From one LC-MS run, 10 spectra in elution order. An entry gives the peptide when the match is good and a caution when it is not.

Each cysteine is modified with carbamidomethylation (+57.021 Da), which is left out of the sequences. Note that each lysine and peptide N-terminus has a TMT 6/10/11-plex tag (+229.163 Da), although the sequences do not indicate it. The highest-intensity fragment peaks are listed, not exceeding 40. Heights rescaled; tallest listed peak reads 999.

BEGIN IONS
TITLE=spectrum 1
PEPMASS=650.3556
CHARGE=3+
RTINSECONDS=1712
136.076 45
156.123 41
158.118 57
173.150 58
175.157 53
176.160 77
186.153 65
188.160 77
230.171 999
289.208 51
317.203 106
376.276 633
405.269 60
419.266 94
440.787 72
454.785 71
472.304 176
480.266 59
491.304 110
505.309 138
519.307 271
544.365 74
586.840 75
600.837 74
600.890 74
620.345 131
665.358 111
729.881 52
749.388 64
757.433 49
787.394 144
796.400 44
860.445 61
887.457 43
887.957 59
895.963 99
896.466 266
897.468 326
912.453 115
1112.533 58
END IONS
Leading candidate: SYKAEYEEDK, probability 0.99
Calculated monoisotopic mass: 1948.0398 Da | Precursor error: +2.6 ppm | Share of listed intensity explained: 61% | Backbone bonds with an ion: 9 of 9 | Protein: Nebulin (Neb, A0A571BF58) | Protein positions: 699-708 | Order not fixed by the main ion series: none
Peak annotations: 376.276: y1+ +K | 491.304: y2+ +D | 620.345: y3+ +E | 749.388: y4+ +E | 912.453: y5+ +Y | 1112.533: y7+ +AE | 317.203: b1+ +S | 480.266: b2+ +Y | 419.266: b3++ +K | 454.785: b4++ +A | 519.307: b5++ +E | 600.837: b6++ +Y | 665.358: b7++ +E | 729.881: b8++ +E | 787.394: b9++ +D | 289.208: a1+ | 136.076: imm Y | 230.171: whole tag

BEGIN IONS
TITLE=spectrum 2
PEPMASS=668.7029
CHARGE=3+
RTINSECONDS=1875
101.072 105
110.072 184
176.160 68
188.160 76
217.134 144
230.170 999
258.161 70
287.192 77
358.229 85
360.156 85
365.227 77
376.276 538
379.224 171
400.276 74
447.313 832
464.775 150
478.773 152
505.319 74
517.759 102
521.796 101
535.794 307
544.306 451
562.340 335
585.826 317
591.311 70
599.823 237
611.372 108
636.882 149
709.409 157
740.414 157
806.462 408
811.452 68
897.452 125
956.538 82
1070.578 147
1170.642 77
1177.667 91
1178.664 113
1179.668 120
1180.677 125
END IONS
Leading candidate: ERIEAQNQPFDAK, probability 0.99
Calculated monoisotopic mass: 2003.0842 Da | Precursor error: +1.3 ppm | Share of listed intensity explained: 64% | Backbone bonds with an ion: 9 of 12 | Protein: Myosin-3 (Myh3, P13541) | Protein positions: 23-35 | Order not fixed by the main ion series: E1-R2, I3-E4, A5-Q6
Peak annotations: 376.276: y1+ +K | 447.313: y2+ +A | 562.340: y3+ +D | 709.409: y4+ +F | 806.462: y5+ +P | 258.161: b2++ +ER | 379.224: b4++ +IE | 956.538: b6+ +AQ | 478.773: b6++ | 1070.578: b7+ +N | 535.794: b7++ | 599.823: b8++ +Q | 611.372: b3-NH3+ | 740.414: b4-NH3+ | 811.452: b5-NH3+ | 591.311: b8-NH3++ | 360.156: internal-PFD | 101.072: imm Q | 230.170: whole tag

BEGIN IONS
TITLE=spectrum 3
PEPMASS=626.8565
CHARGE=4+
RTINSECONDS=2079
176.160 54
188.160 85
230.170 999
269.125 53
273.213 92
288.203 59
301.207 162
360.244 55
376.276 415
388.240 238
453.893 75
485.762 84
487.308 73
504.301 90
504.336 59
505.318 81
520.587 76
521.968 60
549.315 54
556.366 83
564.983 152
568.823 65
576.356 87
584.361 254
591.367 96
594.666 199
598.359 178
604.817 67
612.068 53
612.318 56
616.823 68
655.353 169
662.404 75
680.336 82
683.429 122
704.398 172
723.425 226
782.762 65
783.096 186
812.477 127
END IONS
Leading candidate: ASPVVEERPDKDFAEK, probability 0.99
Calculated monoisotopic mass: 2503.3891 Da | Precursor error: +3.1 ppm | Share of listed intensity explained: 73% | Backbone bonds with an ion: 12 of 15 | Order not fixed by the main ion series: P3-V4, P9-D10, K11-D12
Peak annotations: 376.276: y1+ +K | 505.318: y2+ +E | 576.356: y3+ +A | 723.425: y4+ +F | 598.359: y6++ +KD | 704.398: y8++ +PD | 521.968: y9+++ +R | 564.983: y10+++ +E | 301.207: b1+ +A | 388.240: b2+ +S | 584.361: b4+ +PV | 683.429: b5+ +V | 812.477: b6+ +E | 549.315: b8++ +ER | 655.353: b10++ +PD | 594.666: b12+++ +KD | 487.308: y2-H2O+ | 273.213: a1+ | 360.244: a2+ | 556.366: a4+ | 230.170: whole tag

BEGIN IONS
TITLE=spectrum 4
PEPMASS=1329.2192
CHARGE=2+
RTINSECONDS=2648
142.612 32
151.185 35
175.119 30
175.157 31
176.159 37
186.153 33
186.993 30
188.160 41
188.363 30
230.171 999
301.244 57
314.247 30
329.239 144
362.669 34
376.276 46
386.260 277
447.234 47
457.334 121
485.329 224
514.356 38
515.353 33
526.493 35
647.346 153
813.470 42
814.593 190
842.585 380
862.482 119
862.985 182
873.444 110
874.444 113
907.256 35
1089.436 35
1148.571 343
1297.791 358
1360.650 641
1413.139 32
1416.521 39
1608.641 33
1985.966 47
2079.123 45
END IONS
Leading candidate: VGVKPVGSDPDFQPELSGAGSR, probability 0.90
Calculated monoisotopic mass: 2656.4226 Da | Precursor error: +0.5 ppm | Share of listed intensity explained: 80% | Backbone bonds with an ion: 10 of 21 | Protein: Thioredoxin-like protein 1 (Txnl1, Q8CDN6) | Protein positions: 2-23 | Order not fixed by the main ion series: P5-D9, P10-D11, F12-Q13, P14-E15, L16-S17, G18-S21
Peak annotations: 175.119: y1+ +R | 447.234: y5+ | 647.346: y7+ +LS | 873.444: y9+ +PE | 1148.571: y11+ +FQ | 1360.650: y13+ +PD | 329.239: b1+ +V | 386.260: b2+ +G | 485.329: b3+ +V | 842.585: b4+ +K | 1297.791: b9+ | 301.244: a1+ | 457.334: a3+ | 814.593: a4+ | 514.356: internal-GVK | 230.171: whole tag | 874.444: y9+ 13C

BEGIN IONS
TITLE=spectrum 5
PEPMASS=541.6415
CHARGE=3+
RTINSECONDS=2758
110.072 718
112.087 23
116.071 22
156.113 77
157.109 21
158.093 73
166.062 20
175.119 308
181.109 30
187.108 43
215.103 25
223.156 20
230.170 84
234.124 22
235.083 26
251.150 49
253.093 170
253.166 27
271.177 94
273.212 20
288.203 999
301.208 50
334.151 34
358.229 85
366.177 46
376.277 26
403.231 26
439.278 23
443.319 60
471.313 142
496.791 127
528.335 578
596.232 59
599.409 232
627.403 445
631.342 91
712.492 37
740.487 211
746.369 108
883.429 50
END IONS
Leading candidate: AGLGVLHDVEDIR, probability 0.99
Calculated monoisotopic mass: 1621.8991 Da | Precursor error: +2.2 ppm | Share of listed intensity explained: 94% | Backbone bonds with an ion: 11 of 12 | Order not fixed by the main ion series: V9-E10
Peak annotations: 175.119: y1+ +R | 288.203: y2+ +I | 403.231: y3+ +D | 631.342: y5+ +VE | 746.369: y6+ +D | 883.429: y7+ +H | 301.208: b1+ +A | 358.229: b2+ +G | 471.313: b3+ +L | 528.335: b4+ +G | 627.403: b5+ +V | 740.487: b6+ +L | 439.278: b7++ +H | 496.791: b8++ +D | 157.109: y1-H2O+ | 158.093: y1-NH3+ | 271.177: y2-NH3+ | 273.212: a1+ | 443.319: a3+ | 599.409: a5+ | 712.492: a6+ | 187.108: internal-DV-CO | 215.103: internal-DV | 223.156: internal-LH-CO | 251.150: internal-LH | 253.093: internal-HD | 366.177: internal-LHD | 110.072: imm H | 112.087: imm R-NH3 | 230.170: whole tag

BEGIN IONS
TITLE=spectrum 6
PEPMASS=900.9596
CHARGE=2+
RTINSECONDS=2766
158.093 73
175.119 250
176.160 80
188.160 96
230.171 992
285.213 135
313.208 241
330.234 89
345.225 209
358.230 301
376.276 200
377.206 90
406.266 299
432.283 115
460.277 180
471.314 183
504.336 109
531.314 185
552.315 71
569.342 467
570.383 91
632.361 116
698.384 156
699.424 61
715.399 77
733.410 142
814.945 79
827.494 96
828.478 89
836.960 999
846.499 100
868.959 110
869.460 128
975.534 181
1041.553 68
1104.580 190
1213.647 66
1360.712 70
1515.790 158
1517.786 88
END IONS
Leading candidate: M[Oxidation]FATTLEEPTM[Oxidation]LR, probability 0.60
Peak annotations: 175.119: y1+ +R | 377.206: b1+ +M[Oxidation] | 158.093: y1-NH3+ | 569.342: y5-CH4SO+ | 698.384: y6-CH4SO+ | 1041.553: y9-CH4SO+ | 1213.647: y11-CH4SO+ | 1360.712: y12-CH4SO+ | 460.277: b2-CH4SO+ | 531.314: b3-CH4SO+ | 632.361: b4-CH4SO+ | 733.410: b5-CH4SO+ | 975.534: b7-CH4SO+ | 1104.580: b8-CH4SO+ | 868.959: p-CH4SO++ | 230.171: whole tag | 869.460: p-CH4SO++ 13C

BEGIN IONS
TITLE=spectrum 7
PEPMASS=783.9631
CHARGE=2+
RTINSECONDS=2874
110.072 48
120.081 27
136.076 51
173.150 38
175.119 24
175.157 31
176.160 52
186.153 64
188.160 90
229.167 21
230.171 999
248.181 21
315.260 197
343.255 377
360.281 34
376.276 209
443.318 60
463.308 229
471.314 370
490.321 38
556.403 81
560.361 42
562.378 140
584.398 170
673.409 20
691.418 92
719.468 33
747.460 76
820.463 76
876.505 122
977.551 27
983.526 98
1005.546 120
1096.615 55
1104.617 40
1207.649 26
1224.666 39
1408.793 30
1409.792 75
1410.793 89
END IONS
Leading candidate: LQLYEEVSK, probability 0.99
Calculated monoisotopic mass: 1565.9071 Da | Precursor error: +2.9 ppm | Share of listed intensity explained: 84% | Backbone bonds with an ion: 8 of 8 | Protein: N-alpha-acetyltransferase 16, NatA auxiliary subunit (Naa16, Q9DBB4) | Protein positions: 277-285 | Order not fixed by the main ion series: none
Peak annotations: 376.276: y1+ +K | 463.308: y2+ +S | 562.378: y3+ +V | 691.418: y4+ +E | 820.463: y5+ +E | 983.526: y6+ +Y | 1096.615: y7+ +L | 1224.666: y8+ +Q | 343.255: b1+ +L | 471.314: b2+ +Q | 584.398: b3+ +L | 747.460: b4+ +Y | 876.505: b5+ +E | 1005.546: b6+ +E | 1104.617: b7+ +V | 673.409: y4-H2O+ | 1207.649: y8-NH3+ | 315.260: a1+ | 443.318: a2+ | 556.403: a3+ | 719.468: a4+ | 977.551: a6+ | 136.076: imm Y | 230.171: whole tag

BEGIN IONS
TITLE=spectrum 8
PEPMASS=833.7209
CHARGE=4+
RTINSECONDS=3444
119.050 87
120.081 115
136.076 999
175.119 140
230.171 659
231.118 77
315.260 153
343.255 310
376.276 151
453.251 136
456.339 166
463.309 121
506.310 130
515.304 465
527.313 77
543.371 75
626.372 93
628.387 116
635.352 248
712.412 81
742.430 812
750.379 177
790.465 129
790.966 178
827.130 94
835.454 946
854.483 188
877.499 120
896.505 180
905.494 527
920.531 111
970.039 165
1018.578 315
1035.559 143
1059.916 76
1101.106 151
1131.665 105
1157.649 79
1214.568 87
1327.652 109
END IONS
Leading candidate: LGDLNYLIYVFPDRPKDEVYSK, probability 0.99
Calculated monoisotopic mass: 3330.8473 Da | Precursor error: +2.2 ppm | Share of listed intensity explained: 69% | Backbone bonds with an ion: 15 of 21 | Protein: Signal transducer and activator of transcription 5B (Stat5b, P42232) | Protein positions: 660-681 | Order not fixed by the main ion series: G2-D3, Y9-V10, P12-D13, P15-D17, E18-V19
Peak annotations: 376.276: y1+ +K | 463.309: y2+ +S | 626.372: y3+ +Y | 854.483: y5+ +EV | 712.412: y8++ +PKD | 790.465: y9++ +R | 527.313: y9+++ | 896.505: y11++ +PD | 970.039: y12++ +F | 1101.106: y14++ +YV | 1157.649: y15++ +I | 343.255: b1+ +L | 515.304: b3+ +GD | 628.387: b4+ +L | 742.430: b5+ +N | 905.494: b6+ +Y | 1018.578: b7+ +L | 1131.665: b8+ +I | 315.260: a1+ | 877.499: a6+ | 120.081: imm F | 136.076: imm Y | 230.171: whole tag | 790.966: y9++ 13C

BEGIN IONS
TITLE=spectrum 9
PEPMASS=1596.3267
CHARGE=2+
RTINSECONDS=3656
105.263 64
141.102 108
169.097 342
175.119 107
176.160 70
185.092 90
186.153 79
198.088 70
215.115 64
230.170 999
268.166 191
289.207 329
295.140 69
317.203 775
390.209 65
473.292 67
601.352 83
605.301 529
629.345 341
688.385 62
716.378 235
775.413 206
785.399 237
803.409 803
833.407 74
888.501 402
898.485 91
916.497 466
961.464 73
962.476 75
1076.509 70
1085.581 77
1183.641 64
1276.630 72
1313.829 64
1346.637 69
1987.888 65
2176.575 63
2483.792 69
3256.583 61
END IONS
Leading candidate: SPSQSSLPAVVVETFSATVNGAVEGSAGTGR, probability 0.90
Calculated monoisotopic mass: 3190.6309 Da | Precursor error: +2.5 ppm | Share of listed intensity explained: 87% | Backbone bonds with an ion: 11 of 30 | Protein: Bridging integrator 1 (Bin1, A0A3Q4EBK4) | Protein positions: 301-331 | Order not fixed by the main ion series: P2-Q4, P8-V10, V11-N20, G21-A22, V23-E24, G25-A27, G28-G30
Peak annotations: 175.119: y1+ +R | 390.209: y4+ +GTG | 605.301: y7+ +GSA | 833.407: y9+ +VE | 961.464: y11+ +GA | 317.203: b1+ +S | 629.345: b4+ +PSQ | 716.378: b5+ +S | 803.409: b6+ +S | 916.497: b7+ +L | 1183.641: b10+ +PAV | 215.115: y2-NH3+ | 785.399: b6-H2O+ | 898.485: b7-H2O+ | 289.207: a1+ | 473.292: a3+ | 601.352: a4+ | 688.385: a5+ | 775.413: a6+ | 888.501: a7+ | 141.102: internal-PA-CO | 169.097: internal-PA | 185.092: internal-PS | 268.166: internal-PAV | 230.170: whole tag

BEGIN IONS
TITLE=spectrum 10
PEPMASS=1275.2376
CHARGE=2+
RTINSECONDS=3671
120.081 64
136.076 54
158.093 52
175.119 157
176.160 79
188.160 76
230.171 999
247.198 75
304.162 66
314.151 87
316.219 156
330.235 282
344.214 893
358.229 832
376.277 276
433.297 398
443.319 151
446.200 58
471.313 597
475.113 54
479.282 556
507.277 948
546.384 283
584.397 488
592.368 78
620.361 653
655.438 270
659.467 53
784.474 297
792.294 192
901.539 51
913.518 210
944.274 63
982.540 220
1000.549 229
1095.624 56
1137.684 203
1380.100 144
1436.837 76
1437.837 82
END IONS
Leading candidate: QLLAEESLPTTPFSFILGK, probability 0.99
Calculated monoisotopic mass: 2548.4558 Da | Precursor error: +1.9 ppm | Share of listed intensity explained: 57% | Backbone bonds with an ion: 13 of 18 | Protein: WD repeat-containing protein 75 (Wdr75, Q3U821) | Protein positions: 682-700 | Order not fixed by the main ion series: P9-T11, P12-F15
Peak annotations: 376.277: y1+ +K | 433.297: y2+ +G | 546.384: y3+ +L | 659.467: y4+ +I | 1137.684: y8+ | 1436.837: y11+ +PTT | 358.229: b1+ +Q | 471.313: b2+ +L | 584.397: b3+ +L | 655.438: b4+ +A | 784.474: b5+ +E | 913.518: b6+ +E | 1000.549: b7+ +S | 982.540: b7-H2O+ | 1095.624: b8-H2O+ | 330.235: a1+ | 443.319: a2+ | 120.081: imm F | 230.171: whole tag | 1437.837: y11+ 13C

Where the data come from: Organism(s): Mus musculus. Proteolysis: trypsin. How were the spectra acquired? On Q Exactive, using HCD.